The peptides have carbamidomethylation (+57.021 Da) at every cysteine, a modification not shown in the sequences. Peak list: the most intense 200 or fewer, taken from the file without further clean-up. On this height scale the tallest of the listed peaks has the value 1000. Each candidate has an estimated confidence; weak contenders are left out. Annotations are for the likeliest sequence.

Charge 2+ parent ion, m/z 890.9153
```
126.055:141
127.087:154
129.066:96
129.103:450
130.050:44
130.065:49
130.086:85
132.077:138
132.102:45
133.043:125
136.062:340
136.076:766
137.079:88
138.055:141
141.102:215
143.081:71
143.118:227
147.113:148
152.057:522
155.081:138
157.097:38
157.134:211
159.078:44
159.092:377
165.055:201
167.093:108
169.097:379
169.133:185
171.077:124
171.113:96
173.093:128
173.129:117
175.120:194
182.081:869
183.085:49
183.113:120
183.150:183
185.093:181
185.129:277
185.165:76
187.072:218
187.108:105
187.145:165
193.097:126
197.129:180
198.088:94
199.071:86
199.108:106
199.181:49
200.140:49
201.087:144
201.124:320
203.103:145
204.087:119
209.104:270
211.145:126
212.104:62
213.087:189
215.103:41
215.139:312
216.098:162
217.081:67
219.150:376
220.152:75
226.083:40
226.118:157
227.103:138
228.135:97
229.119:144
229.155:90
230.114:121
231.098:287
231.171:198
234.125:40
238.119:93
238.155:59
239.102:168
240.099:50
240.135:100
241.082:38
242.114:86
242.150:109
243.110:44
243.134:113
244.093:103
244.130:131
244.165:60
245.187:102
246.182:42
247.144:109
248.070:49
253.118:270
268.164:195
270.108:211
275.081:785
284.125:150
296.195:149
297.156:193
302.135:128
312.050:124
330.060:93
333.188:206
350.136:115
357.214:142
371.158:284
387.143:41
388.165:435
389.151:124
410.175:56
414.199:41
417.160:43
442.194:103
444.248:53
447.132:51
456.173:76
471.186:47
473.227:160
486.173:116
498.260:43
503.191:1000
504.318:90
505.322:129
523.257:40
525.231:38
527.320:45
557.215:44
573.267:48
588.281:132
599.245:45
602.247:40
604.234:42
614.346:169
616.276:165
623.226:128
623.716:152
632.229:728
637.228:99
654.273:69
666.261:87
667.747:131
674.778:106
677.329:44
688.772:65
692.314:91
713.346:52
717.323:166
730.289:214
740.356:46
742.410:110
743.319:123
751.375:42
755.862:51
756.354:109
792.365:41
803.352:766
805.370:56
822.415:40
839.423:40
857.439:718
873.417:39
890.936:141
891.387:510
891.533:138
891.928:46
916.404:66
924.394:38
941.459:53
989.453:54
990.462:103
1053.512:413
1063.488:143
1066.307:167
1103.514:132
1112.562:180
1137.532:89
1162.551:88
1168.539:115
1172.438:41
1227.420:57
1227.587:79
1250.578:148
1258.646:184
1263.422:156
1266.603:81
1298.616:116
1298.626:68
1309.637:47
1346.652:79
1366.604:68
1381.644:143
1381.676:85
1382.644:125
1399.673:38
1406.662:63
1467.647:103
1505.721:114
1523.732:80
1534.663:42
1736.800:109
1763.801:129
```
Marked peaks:
136.076 Y immonium
137.079 Y immonium 13C
182.081 y1
183.085 y1 13C
226.118 b2-18
227.103 b2-17
244.130 b2
253.118 y2
357.214 b3
444.248 b4
614.346 b6
742.410 b8
755.862 b16-18^2+
756.354 b16-17^2+
839.423 b9-18
857.439 b9
924.394 y9
1112.562 b12
1227.587 b13
1298.616 b14
1399.673 b15
Leading candidate: DKLSGLGADPSADATEAY
ID confidence: almost certain, 99%
Could also be: -
Modified residues: none
Share of listed intensity explained: 15%
Backbone bonds with an ion: 12 of 17
Measured neutral mass: 1779.816 Da

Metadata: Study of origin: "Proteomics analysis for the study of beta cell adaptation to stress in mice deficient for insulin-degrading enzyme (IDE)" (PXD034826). Species: Mus musculus. Sample details: strain: NOD; material: pancreatic islets. The proteins had been digested by trypsin. The data come from timsTOF. Fragment peaks have been charge-reduced to 1+ wherever their charge could be determined.